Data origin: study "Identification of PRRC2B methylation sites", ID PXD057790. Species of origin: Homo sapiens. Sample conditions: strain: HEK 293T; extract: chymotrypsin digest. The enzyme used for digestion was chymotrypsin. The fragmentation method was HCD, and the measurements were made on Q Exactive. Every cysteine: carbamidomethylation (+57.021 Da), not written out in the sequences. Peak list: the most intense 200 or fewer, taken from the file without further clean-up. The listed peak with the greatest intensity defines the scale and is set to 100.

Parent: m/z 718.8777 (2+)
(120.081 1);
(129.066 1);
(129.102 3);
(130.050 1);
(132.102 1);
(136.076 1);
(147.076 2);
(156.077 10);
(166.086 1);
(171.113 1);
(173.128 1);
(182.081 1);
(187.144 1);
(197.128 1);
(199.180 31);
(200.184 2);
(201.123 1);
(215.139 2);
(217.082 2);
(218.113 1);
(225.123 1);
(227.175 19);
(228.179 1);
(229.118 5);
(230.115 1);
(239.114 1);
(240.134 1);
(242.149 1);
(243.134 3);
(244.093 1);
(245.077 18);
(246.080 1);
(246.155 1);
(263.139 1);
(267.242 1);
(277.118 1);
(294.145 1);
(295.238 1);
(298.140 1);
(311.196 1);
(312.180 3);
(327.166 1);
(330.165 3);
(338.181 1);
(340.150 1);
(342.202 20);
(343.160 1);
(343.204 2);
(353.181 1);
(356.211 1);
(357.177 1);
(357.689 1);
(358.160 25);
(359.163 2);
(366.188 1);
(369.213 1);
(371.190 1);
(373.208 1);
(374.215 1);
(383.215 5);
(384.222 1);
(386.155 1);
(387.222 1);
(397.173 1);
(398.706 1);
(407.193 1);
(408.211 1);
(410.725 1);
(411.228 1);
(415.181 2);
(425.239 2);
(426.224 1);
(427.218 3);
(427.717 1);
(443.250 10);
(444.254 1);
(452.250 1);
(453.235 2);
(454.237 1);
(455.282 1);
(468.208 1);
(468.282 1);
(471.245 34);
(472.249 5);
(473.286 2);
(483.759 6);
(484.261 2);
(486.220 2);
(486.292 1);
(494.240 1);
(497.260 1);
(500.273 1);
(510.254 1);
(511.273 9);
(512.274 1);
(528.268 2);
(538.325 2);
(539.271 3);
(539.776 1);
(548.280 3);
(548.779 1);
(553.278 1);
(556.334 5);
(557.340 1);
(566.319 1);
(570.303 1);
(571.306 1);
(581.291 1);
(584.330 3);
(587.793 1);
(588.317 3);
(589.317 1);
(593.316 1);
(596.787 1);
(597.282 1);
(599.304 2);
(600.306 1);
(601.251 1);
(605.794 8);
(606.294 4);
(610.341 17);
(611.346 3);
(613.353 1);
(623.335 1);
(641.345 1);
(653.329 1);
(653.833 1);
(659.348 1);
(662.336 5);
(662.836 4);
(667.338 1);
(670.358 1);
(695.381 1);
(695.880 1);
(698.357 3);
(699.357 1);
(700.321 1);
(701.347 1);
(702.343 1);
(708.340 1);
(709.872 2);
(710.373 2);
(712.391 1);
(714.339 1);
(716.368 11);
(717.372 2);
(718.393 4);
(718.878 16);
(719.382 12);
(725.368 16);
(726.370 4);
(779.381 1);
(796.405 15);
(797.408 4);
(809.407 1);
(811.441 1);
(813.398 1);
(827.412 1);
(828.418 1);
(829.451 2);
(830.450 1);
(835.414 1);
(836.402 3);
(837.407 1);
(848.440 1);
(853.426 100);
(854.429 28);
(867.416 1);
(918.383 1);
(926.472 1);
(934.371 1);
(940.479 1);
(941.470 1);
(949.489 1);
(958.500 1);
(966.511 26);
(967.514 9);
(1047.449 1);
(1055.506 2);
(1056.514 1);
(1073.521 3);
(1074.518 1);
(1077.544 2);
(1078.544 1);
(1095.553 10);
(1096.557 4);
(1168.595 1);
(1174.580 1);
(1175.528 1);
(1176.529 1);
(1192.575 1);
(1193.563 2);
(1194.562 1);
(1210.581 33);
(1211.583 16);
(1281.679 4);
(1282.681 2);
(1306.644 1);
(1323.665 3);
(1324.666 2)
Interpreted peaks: 156.077 y1, 312.180 y2, 383.215 y3, 511.273 y4, 610.341 y5, 725.368 y6, 796.405 y7, 398.706 y7 2+, 853.426 y8, 427.218 y8 2+, 966.511 y9, 483.759 y9 2+, 1095.553 y10, 548.280 y10 2+, 1210.581 y11, 605.794 y11 2+, 1323.665 y12, 662.336 y12 2+, 227.175 b2, 342.202 b3, 471.245 b4, 584.330 b5, 641.345 b6, 712.391 b7, 827.412 b8, 1281.679 b12, 366.188 y3-NH3, 593.316 y5-NH3, 708.340 y6-NH3, 779.381 y7-NH3, 835.414 y8-H2O, 836.402 y8-NH3, 949.489 y9-NH3, 1077.544 y10-H2O, 539.271 y10-H2O 2+, 1192.575 y11-H2O, 1193.563 y11-NH3, 596.787 y11-H2O 2+, 1306.644 y12-NH3, 653.329 y12-H2O 2+, 453.235 b4-H2O, 566.319 b5-H2O, 623.335 b6-H2O, 809.407 b8-H2O, 199.180 a2, 443.250 a4, 556.334 a5, 613.353 a6, 709.872 p-H2O 2+, 718.878 p 2+, 129.066 int GA, 171.113 int IG, 201.123 int LD-CO, 215.139 int EI-CO, 217.082 int DE-CO, 225.123 int EI-H2O, 229.118 int LD, 242.149 int IGA, 243.134 int EI, 244.093 int GAD, 245.077 int DE, 340.150 int LDE-H2O, 343.160 int DVQ, 357.177 int IGAD, 358.160 int LDE, 371.190 int EIGA, 415.181 int DEIG, 200.184 a2 isotope, 228.179 b2 isotope, 246.080 int DE isotope, 343.204 b3 isotope, 359.163 int LDE isotope, 384.222 y3 isotope, 427.717 y8 2+ isotope, 444.254 a4 isotope, 454.237 b4-H2O isotope, 472.249 b4 isotope, 484.261 y9 2+ isotope, 512.274 y4 isotope, 539.776 y10-H2O 2+ isotope, 548.779 y10 2+ isotope, 557.340 a5 isotope, 606.294 y11 2+ isotope, 611.346 y5 isotope, 653.833 y12-H2O 2+ isotope, 662.836 y12 2+ isotope, 710.373 p-H2O 2+ isotope, 719.382 p 2+ isotope, 726.370 y6 isotope, 797.408 y7 isotope, 828.418 b8 isotope, 837.407 y8-NH3 isotope, 854.429 y8 isotope, 967.514 y9 isotope, 1078.544 y10-H2O isotope, 1096.557 y10 isotope, 1194.562 y11-NH3 isotope, 1211.583 y11 isotope, 1282.681 b12 isotope, 1324.666 y12 isotope
Candidate: ILDEIGADVQARH
Certainty: confident, 99%
Molecular formula: C61H101N19O21; From protein: Pyrroline-5-carboxylate reductase 2 (PYCR2, Q96C36); Location: 78-90; Protein's organism: Homo sapiens; Measured neutral mass: 1435.741 Da; Order taken from the database: none